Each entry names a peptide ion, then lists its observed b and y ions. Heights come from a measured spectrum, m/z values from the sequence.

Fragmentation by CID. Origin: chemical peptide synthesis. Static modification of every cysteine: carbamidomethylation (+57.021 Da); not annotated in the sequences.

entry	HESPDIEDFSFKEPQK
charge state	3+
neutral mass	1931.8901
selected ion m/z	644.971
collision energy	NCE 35
226.100 [71] b4^2,
251.137 [6] y4^2,
267.109 [217] b2,
275.171 [22] y2,
283.614 [1] b5^2,
315.184 [10] y5^2,
340.156 [19] b6^2,
354.141 [88] b3,
372.224 [426] y3,
388.719 [66] y6^2,
404.677 [41] b7^2,
432.235 [127] y7^2,
451.194 [16] b4,
462.191 [29] b8^2,
501.267 [220] y4,
505.769 [518] y8^2,
535.725 [51] b9^2,
563.282 [263] y9^2,
566.221 [302] b5,
579.241 [68] b10^2,
627.804 [151] y10^2,
629.362 [202] y5,
652.775 [1] b11^2,
679.305 [259] b6,
684.346 [369] y11^2,
716.823 [23] b12^2,
741.859 [83] y12^2,
776.430 [279] y6,
781.344 [635] b13^2,
790.386 [283] y13^2,
808.347 [200] b7,
829.870 [61] b14^2,
833.902 [1000] y14^2,
863.462 [316] y7,
893.900 [378] b15^2,
898.423 [697] y15^2,
923.374 [650] b8,
1010.531 [93] y8,
1070.443 [125] b9,
1125.557 [100] y9,
1157.475 [74] b10,
1254.600 [45] y10,
1304.543 [121] b11,
1367.684 [10] y11,
1432.638 [8] b12,
1482.711 [3] y12,
1561.681 [3] b13,
1658.733 [2] b14

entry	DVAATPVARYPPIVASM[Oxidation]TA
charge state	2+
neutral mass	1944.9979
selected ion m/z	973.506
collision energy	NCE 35
286.140 [11] b3,
338.138 [11] y3,
357.177 [16] b4,
425.170 [37] y4,
441.246 [3] b9^2,
458.225 [81] b5,
496.207 [82] y5,
555.277 [9] b6,
571.304 [5] b11^2,
595.276 [91] y6,
611.318 [1] y11^2,
619.830 [2] b12^2,
646.837 [3] y12^2,
654.346 [30] b7,
676.372 [10] b13^2,
696.371 [4] y13^2,
708.360 [11] y7,
725.383 [53] b8,
725.906 [53] b14^2,
744.898 [167] y14^2,
761.425 [39] b15^2,
795.421 [92] y15^2,
805.412 [94] y8,
830.940 [53] y16^2,
866.459 [154] y17^2,
878.459 [192] b17^2,
881.484 [303] b9,
902.465 [925] y9,
915.993 [216] y18^2,
928.982 [283] b18^2,
1044.547 [1000] b10,
1065.529 [212] y10,
1141.600 [68] b11,
1221.630 [130] y11,
1238.653 [5] b12,
1292.667 [102] y12,
1351.737 [272] b13,
1391.735 [6] y13,
1450.805 [394] b14,
1488.788 [322] y14,
1521.842 [186] b15,
1589.836 [35] y15,
1608.874 [52] b16,
1660.873 [5] y16,
1731.910 [1] y17,
1755.910 [2] b17,
1830.978 [1] y18

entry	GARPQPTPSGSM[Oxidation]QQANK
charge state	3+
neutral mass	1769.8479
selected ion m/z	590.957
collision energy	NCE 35
255.643 [9] b5^2,
261.156 [61] y2,
285.167 [43] b3,
304.169 [19] b6^2,
332.193 [184] y3,
354.693 [1000] b7^2,
368.176 [26] y6^2,
382.220 [8] b4,
403.219 [21] b8^2,
411.692 [53] y7^2,
440.203 [56] y8^2,
446.735 [83] b9^2,
460.251 [54] y4,
475.246 [82] b10^2,
510.278 [257] b5,
518.762 [72] b11^2,
532.245 [816] y10^2,
588.310 [6] y5,
592.280 [1] b12^2,
607.331 [4] b6,
631.296 [98] y12^2,
656.309 [100] b13^2,
695.325 [6] y13^2,
708.379 [695] b7,
720.338 [189] b14^2,
735.345 [87] y6,
743.851 [38] y14^2,
755.857 [287] b15^2,
805.432 [14] b8,
812.878 [387] b16^2,
821.902 [15] y15^2,
822.377 [64] y7,
857.420 [4] y16^2,
879.399 [69] y8,
892.464 [29] b9,
949.485 [22] b10,
966.431 [47] y9,
1036.517 [5] b11,
1063.484 [427] y10,
1164.531 [1] y11,
1183.552 [1] b12,
1261.584 [3] y12

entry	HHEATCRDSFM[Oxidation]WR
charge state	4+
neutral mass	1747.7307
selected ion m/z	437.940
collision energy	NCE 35
135.394 [1] b3^3,
138.066 [7] b2^2,
159.073 [18] b4^3,
175.119 [27] y1,
181.103 [8] y2^2,
192.756 [1] b5^3,
202.587 [37] b3^2,
238.106 [86] b4^2,
246.099 [7] b6^3,
254.620 [16] y3^2,
275.125 [67] b2,
288.630 [32] b5^2,
298.133 [16] b7^3,
328.155 [26] y4^2,
336.475 [16] b8^3,
361.198 [142] y2,
365.486 [65] b9^3,
368.645 [13] b6^2,
371.671 [39] y5^2,
404.168 [71] b3,
414.509 [58] b10^3,
425.518 [198] y9^3,
429.184 [1000] y6^2,
446.696 [22] b7^2,
449.197 [9] y10^3,
463.521 [39] b11^3,
475.205 [49] b4,
492.212 [16] y11^3,
504.209 [35] b8^2,
507.235 [50] y7^2,
508.234 [160] y3,
525.547 [33] b12^3,
537.898 [25] y12^3,
547.725 [168] b9^2,
576.253 [45] b5,
587.250 [154] y8^2,
621.259 [188] b10^2,
637.774 [215] y9^2,
655.302 [12] y4,
673.292 [35] y10^2,
694.777 [15] b11^2,
736.283 [4] b6,
737.814 [6] y11^2,
742.334 [14] y5,
857.361 [2] y6,
1013.462 [1] y7,
1094.443 [1] b9

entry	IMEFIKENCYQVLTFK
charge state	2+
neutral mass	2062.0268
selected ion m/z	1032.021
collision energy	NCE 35
294.181 [28] y2,
374.174 [92] b3,
395.229 [194] y3,
503.257 [81] b8^2,
508.313 [222] y4,
521.243 [262] b4,
583.273 [27] b9^2,
586.792 [14] y9^2,
607.381 [185] y5,
634.327 [236] b5,
651.313 [37] y10^2,
664.804 [43] b10^2,
715.361 [295] y11^2,
728.834 [62] b11^2,
735.440 [129] y6,
762.422 [161] b6,
771.903 [215] y12^2,
778.368 [91] b12^2,
834.910 [58] b13^2,
845.437 [408] y13^2,
885.434 [23] b14^2,
891.464 [312] b7,
898.503 [191] y7,
909.958 [116] y14^2,
1005.507 [195] b8,
1058.534 [165] y8,
1165.538 [94] b9,
1172.577 [515] y9,
1301.620 [1000] y10,
1328.601 [93] b10,
1429.714 [917] y11,
1456.660 [134] b11,
1542.798 [129] y12,
1555.728 [230] b12,
1668.812 [193] b13,
1689.867 [57] y13,
1769.860 [117] b14,
1818.909 [11] y14,
1916.928 [30] b15

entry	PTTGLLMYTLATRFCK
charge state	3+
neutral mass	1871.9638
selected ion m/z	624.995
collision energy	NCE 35
199.108 [24] b2,
300.155 [6] b3,
305.660 [3] y4^2,
307.143 [8] y2,
356.184 [5] y5^2,
357.177 [22] b4,
391.703 [8] y6^2,
448.245 [21] y7^2,
454.212 [18] y3,
470.261 [26] b5,
498.768 [15] y8^2,
580.300 [58] y9^2,
583.345 [41] b6,
610.313 [67] y4,
645.820 [99] y10^2,
702.362 [173] y11^2,
710.387 [13] b13^2,
711.361 [43] y5,
714.385 [19] b7,
758.904 [73] y12^2,
782.398 [43] y6,
787.415 [251] y13^2,
837.939 [1000] y14^2,
863.936 [26] b15^2,
877.449 [9] b8,
888.463 [376] y15^2,
895.482 [22] y7,
978.496 [8] b9,
996.530 [12] y8,
1091.581 [4] b10,
1159.593 [10] y9,
1263.665 [1] b12,
1290.633 [3] y10,
1403.717 [1] y11,
1419.766 [1] b13

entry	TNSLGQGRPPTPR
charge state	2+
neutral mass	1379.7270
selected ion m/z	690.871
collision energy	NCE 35
216.098 [48] b2,
272.172 [61] y2,
303.130 [57] b3,
362.217 [6] y6^2,
373.219 [10] y3,
390.727 [13] y7^2,
407.712 [5] b8^2,
416.214 [9] b4,
456.238 [10] b9^2,
470.272 [33] y4,
473.235 [16] b5,
483.267 [30] y9^2,
504.765 [6] b10^2,
539.809 [73] y10^2,
555.289 [8] b11^2,
567.325 [1000] y5,
583.325 [113] y11^2,
601.294 [16] b6,
640.347 [57] y12^2,
658.315 [160] b7,
723.426 [7] y6,
780.448 [43] y7,
814.417 [713] b8,
908.506 [13] y8,
911.469 [11] b9,
965.528 [28] y9,
1008.522 [7] b10,
1078.612 [8] y10,
1109.570 [97] b11,
1165.644 [10] y11,
1206.623 [52] b12,
1279.687 [1] y12

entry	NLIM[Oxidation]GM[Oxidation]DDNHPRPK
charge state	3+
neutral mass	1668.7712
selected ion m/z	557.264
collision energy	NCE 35
228.134 [63] b2,
244.166 [26] y2,
249.163 [3] y4^2,
317.693 [1] y5^2,
341.218 [86] b3,
374.714 [20] y6^2,
400.267 [6] y3,
432.228 [19] y7^2,
488.254 [32] b4,
489.741 [13] y8^2,
497.319 [26] y4,
563.259 [6] y9^2,
587.237 [16] b10^2,
591.770 [148] y10^2,
634.378 [6] y5,
665.287 [318] y11^2,
692.311 [12] b6,
713.814 [31] b12^2,
721.829 [1000] y12^2,
748.421 [12] y6,
762.340 [9] b13^2,
778.371 [11] y13^2,
807.338 [6] b7,
863.448 [5] y7,
922.365 [6] b8,
978.475 [1] y8,
1036.407 [1] b9,
1125.511 [1] y9,
1173.466 [1] b10

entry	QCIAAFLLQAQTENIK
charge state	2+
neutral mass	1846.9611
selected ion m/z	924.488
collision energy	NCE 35
289.096 [18] b2,
374.240 [189] y3,
402.181 [51] b3,
473.218 [70] b4,
503.282 [129] y4,
544.255 [117] b5,
579.330 [8] y10^2,
604.330 [461] y5,
652.864 [5] y11^2,
688.383 [9] y12^2,
691.323 [117] b6,
723.901 [32] y13^2,
732.389 [464] y6,
780.443 [45] y14^2,
803.426 [925] y7,
804.407 [464] b7,
860.459 [29] y15^2,
917.491 [7] b8,
931.484 [204] y8,
1044.568 [1000] y9,
1045.550 [628] b9,
1116.587 [312] b10,
1157.652 [763] y10,
1244.646 [235] b11,
1304.721 [815] y11,
1345.693 [201] b12,
1375.758 [357] y12,
1446.795 [336] y13,
1474.736 [163] b13,
1559.879 [111] y14,
1588.779 [123] b14,
1701.863 [98] b15

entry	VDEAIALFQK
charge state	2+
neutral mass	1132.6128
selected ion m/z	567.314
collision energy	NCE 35
215.103 [146] b2,
275.171 [45] y2,
344.145 [88] b3,
360.226 [5] y6^2,
415.182 [240] b4,
422.240 [453] y3,
460.266 [59] y8^2,
528.266 [438] b5,
535.324 [399] y4,
599.304 [246] b6,
606.361 [1000] y5,
712.388 [313] b7,
719.445 [417] y6,
790.482 [224] y7,
859.456 [85] b8,
919.525 [273] y8,
987.515 [133] b9,
1034.552 [49] y9

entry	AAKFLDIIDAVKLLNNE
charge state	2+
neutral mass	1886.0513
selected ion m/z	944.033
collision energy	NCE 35
271.176 [4] b3,
376.146 [130] y3,
418.245 [101] b4,
450.761 [1] y8^2,
489.230 [97] y4,
494.279 [8] b9^2,
508.275 [3] y9^2,
529.798 [11] b10^2,
531.329 [217] b5,
579.332 [6] b11^2,
602.314 [152] y5,
621.359 [9] y11^2,
643.379 [22] b12^2,
646.356 [384] b6,
699.921 [40] b13^2,
730.409 [1000] y6,
735.414 [22] y13^2,
756.463 [157] b14^2,
759.440 [411] b7,
808.948 [17] y14^2,
813.485 [289] b15^2,
829.478 [266] y7,
870.506 [323] b16^2,
872.524 [575] b8,
872.996 [575] y15^2,
900.515 [518] y8,
908.514 [61] y16^2,
987.551 [393] b9,
1015.542 [710] y9,
1058.588 [199] b10,
1128.626 [584] y10,
1157.656 [804] b11,
1241.710 [473] y11,
1285.751 [177] b12,
1356.737 [293] y12,
1398.836 [177] b13,
1469.821 [151] y13,
1511.920 [383] b14,
1616.889 [130] y14,
1625.963 [39] b15,
1740.005 [1] b16,
1744.984 [1] y15,
1816.021 [1] y16